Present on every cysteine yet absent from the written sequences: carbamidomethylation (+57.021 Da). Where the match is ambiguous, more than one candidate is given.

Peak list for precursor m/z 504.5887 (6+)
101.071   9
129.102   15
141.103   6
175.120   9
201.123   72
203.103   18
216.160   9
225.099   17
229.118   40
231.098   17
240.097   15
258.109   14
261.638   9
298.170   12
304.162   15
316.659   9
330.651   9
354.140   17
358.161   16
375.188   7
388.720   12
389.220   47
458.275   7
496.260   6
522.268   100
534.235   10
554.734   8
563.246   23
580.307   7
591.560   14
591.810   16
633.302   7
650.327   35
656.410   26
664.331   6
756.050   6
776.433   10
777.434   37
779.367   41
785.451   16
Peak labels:
immonium Q 101.071
y1 175.120
y5++ 298.170
b6++ 330.651
y4 458.275
b5 563.246
y21+++ 756.050
Leading candidate: GDKDFPPAAAQVAHQKPHASMDKHVSPR
ID confidence: 60%
Precursor neutral mass: 3021.489 Da

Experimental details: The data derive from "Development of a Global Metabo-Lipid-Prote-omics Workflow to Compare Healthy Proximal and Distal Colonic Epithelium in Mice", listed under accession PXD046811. The sample comes from Mus musculus. Sample conditions: genotype: wild type; health: healthy. enzyme=trypsin. Instrument: Q Exactive HF-X, HCD.